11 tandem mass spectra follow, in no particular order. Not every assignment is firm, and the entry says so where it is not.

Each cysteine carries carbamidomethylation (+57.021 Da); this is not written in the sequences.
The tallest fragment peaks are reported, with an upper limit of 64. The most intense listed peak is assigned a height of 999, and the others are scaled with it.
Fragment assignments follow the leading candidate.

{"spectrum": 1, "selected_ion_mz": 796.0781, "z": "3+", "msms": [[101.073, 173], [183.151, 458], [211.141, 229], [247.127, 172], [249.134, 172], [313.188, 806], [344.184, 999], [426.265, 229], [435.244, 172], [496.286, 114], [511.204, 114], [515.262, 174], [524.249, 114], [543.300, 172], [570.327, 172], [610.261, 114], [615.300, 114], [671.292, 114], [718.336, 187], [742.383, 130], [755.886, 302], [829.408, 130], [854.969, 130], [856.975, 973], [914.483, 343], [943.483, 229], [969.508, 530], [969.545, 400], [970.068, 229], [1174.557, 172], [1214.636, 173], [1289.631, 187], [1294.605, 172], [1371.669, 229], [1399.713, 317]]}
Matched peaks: no ion series assigned
Suggested sequence: unknown

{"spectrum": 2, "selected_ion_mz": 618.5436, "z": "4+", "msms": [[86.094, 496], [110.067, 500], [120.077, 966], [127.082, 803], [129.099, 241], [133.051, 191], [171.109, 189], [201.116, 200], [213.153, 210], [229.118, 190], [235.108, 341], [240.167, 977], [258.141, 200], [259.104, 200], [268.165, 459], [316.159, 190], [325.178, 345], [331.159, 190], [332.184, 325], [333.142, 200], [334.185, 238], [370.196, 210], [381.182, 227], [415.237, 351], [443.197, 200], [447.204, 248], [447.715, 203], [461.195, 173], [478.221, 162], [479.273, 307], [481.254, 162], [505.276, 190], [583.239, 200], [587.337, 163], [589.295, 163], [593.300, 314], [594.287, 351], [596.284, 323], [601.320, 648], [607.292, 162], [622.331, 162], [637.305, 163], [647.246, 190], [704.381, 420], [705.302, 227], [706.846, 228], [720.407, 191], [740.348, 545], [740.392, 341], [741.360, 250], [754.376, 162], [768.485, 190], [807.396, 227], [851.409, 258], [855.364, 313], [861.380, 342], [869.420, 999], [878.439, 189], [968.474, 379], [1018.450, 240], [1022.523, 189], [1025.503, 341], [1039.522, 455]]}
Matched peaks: no ion series assigned
Suggested sequence: no confident match

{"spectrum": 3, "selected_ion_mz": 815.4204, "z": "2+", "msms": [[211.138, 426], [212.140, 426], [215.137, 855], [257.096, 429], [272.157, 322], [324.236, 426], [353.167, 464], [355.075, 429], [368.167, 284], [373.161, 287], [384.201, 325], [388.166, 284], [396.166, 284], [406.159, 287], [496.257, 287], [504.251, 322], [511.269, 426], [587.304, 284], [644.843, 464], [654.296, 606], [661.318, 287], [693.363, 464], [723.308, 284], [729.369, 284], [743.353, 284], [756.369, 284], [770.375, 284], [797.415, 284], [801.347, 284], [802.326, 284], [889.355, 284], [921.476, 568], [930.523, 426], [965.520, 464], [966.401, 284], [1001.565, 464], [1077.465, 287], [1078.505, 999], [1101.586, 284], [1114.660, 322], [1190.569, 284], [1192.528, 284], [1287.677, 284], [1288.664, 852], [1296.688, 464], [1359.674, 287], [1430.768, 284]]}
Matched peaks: no ion series assigned
Suggested sequence: no reliable match

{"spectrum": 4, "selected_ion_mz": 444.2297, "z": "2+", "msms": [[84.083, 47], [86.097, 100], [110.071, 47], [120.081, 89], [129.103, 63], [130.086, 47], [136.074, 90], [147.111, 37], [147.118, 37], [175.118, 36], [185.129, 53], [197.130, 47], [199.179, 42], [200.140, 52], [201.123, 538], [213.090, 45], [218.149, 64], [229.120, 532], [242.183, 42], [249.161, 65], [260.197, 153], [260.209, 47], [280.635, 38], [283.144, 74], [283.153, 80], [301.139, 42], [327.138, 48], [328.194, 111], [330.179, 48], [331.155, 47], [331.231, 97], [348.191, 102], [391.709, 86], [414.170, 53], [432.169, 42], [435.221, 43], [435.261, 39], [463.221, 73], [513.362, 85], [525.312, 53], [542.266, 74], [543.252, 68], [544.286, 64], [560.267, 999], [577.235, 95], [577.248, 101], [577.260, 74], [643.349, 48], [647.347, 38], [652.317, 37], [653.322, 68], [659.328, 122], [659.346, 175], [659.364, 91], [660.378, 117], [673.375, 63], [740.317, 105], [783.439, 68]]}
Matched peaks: [(86.097, "imm(L/I)"), (129.103, "y1-H2O"), (130.086, "y1-NH3"), (147.111, "y1"), (201.123, "a2"), (229.120, "b2"), (280.635, "y5 2+"), (330.179, "y3-H2O"), (331.155, "y3-NH3"), (348.191, "y3"), (435.221, "parent-H2O 2+"), (463.221, "y4"), (542.266, "y5-H2O"), (560.267, "y5"), (659.328, "y6")]
Suggested sequence: DLVPDNSK
Confidence: 0.75
Lower-ranked matches: none found

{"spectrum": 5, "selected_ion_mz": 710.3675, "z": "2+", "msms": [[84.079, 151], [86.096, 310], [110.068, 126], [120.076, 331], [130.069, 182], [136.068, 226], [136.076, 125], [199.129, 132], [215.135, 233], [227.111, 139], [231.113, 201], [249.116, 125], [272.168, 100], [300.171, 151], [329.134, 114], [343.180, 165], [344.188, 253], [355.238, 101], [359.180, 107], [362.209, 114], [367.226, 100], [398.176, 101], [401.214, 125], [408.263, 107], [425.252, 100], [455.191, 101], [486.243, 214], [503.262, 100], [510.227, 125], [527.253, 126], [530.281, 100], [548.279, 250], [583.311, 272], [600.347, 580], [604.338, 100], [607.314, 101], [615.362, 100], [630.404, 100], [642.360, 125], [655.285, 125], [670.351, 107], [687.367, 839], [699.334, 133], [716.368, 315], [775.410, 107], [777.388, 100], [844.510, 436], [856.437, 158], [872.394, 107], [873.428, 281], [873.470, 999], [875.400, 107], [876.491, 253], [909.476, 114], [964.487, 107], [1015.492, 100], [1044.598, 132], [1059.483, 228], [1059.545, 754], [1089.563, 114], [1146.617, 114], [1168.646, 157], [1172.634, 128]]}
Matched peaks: no ion series assigned
Suggested sequence: not identified

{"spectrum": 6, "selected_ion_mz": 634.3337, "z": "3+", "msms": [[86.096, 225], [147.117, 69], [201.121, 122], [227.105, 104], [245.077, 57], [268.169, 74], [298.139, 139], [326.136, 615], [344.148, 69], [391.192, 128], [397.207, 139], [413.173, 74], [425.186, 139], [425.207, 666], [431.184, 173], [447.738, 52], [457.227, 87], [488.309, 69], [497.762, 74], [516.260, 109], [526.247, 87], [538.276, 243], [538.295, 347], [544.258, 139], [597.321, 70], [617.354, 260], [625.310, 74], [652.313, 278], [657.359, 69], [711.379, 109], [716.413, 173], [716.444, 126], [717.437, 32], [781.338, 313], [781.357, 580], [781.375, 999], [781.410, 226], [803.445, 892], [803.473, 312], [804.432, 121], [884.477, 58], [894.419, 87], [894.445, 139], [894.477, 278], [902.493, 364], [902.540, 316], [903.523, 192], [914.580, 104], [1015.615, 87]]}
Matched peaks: no ion series assigned
Suggested sequence: no confident match

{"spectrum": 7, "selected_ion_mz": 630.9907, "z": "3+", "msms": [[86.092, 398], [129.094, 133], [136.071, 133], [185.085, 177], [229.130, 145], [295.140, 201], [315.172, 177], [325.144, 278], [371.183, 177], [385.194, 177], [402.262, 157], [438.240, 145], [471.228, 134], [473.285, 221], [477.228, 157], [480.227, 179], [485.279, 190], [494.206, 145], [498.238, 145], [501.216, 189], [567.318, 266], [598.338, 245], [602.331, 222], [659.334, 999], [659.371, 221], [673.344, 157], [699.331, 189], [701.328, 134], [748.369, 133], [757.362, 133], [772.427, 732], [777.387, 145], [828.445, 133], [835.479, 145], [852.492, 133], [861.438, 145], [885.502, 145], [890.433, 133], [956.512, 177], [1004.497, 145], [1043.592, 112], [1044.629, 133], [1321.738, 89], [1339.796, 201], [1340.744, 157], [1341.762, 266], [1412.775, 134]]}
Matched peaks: no ion series assigned
Suggested sequence: no confident match

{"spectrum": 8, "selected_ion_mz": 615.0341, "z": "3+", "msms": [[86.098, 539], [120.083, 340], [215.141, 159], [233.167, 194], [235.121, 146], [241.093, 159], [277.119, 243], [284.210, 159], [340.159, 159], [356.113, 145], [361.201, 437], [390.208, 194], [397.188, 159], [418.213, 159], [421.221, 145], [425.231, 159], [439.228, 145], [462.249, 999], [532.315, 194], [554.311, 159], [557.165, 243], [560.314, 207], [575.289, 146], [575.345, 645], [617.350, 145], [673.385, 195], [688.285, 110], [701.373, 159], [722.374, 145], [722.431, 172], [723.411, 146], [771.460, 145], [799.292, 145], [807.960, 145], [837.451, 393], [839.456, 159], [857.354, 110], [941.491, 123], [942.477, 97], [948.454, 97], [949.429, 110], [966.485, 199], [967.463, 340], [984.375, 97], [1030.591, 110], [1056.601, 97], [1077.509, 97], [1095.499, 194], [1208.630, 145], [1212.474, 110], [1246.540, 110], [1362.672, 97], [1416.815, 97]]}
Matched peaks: no ion series assigned
Suggested sequence: no reliable match

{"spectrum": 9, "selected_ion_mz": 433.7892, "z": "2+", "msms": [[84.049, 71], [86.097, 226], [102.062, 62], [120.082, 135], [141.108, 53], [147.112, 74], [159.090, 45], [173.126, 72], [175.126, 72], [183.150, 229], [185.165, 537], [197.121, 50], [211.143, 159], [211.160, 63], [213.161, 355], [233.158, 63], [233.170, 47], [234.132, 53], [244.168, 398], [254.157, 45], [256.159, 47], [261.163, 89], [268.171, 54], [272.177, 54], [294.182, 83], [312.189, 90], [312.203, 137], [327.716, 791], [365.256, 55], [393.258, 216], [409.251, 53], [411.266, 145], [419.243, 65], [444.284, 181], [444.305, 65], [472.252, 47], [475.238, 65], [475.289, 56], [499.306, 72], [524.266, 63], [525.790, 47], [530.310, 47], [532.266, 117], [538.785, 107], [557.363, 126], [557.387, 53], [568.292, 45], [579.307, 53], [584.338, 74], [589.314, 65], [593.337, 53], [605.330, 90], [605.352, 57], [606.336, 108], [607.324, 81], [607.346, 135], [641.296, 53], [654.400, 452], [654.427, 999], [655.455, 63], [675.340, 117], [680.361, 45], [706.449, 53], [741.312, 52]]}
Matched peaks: [(86.097, "imm(L/I)"), (147.112, "y1"), (183.150, "int(LP-CO)"), (185.165, "a2"), (211.143, "int(LP)"), (213.161, "b2"), (244.168, "y2"), (327.716, "y6 2+"), (444.284, "y4"), (557.363, "y5"), (654.427, "y6")]
Suggested sequence: VLPITVPK
Confidence: 0.60
Lower-ranked matches: none found

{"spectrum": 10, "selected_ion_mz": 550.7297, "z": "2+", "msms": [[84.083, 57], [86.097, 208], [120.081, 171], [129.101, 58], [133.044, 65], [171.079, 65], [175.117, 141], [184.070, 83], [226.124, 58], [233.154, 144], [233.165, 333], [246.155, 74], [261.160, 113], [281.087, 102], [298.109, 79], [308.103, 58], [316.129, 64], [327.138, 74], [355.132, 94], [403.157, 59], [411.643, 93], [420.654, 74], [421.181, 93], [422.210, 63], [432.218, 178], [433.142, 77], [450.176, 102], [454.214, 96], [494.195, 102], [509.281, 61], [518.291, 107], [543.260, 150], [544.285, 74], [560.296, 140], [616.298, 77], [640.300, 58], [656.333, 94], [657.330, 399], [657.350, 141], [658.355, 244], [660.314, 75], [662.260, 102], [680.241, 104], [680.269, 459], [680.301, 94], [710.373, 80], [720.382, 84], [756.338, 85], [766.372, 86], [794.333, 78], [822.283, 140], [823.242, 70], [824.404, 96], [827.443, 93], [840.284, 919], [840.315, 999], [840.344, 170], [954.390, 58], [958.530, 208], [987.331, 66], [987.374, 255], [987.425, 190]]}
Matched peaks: [(86.097, "imm(L/I)"), (120.081, "imm(F)"), (133.044, "imm(C(cam))"), (175.117, "y1"), (233.165, "a2"), (261.160, "b2"), (411.643, "y6-H2O 2+"), (420.654, "y6 2+"), (433.142, "y3-NH3"), (450.176, "y3"), (494.195, "y7 2+"), (662.260, "y5-H2O"), (680.269, "y5"), (822.283, "y6-H2O"), (840.284, "y6"), (987.374, "y7")]
Suggested sequence: LFCETCDR
Confidence: 0.60
Lower-ranked matches: none found

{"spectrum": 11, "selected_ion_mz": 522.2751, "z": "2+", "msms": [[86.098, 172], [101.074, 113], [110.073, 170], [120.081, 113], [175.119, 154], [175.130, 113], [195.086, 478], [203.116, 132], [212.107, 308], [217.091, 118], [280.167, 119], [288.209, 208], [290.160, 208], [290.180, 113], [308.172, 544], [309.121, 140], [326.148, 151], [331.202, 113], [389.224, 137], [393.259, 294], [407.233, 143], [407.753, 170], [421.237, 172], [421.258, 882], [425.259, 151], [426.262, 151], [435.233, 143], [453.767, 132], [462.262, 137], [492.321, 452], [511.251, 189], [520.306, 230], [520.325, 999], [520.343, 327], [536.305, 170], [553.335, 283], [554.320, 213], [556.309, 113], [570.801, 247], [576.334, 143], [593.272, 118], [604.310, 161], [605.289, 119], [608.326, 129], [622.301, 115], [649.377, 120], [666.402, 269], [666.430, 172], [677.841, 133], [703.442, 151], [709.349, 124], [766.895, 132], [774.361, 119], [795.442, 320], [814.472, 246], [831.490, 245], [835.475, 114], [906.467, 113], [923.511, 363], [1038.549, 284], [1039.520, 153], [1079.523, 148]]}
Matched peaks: [(86.098, "imm(L/I)"), (110.073, "imm(H)"), (175.119, "y1"), (195.086, "b2"), (576.334, "y4"), (906.467, "y8")]
Suggested sequence: HGSSVKCIR
Confidence: 0.50
Lower-ranked matches: none found

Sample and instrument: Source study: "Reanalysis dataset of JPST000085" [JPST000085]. Sample from Homo sapiens. Deep single-shot proteome profiling of a human induced pluripotent stem cell line using a two-meter monolithic silica C18 capillary column without prefractionation. There are no experimental groups; runs appear to be repeated analyses of three samples. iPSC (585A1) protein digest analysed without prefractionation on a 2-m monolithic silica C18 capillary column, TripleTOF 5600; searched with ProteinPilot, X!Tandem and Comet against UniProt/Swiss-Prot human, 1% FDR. Digested with trypsin. Instrument of acquisition: TripleTOF 5600.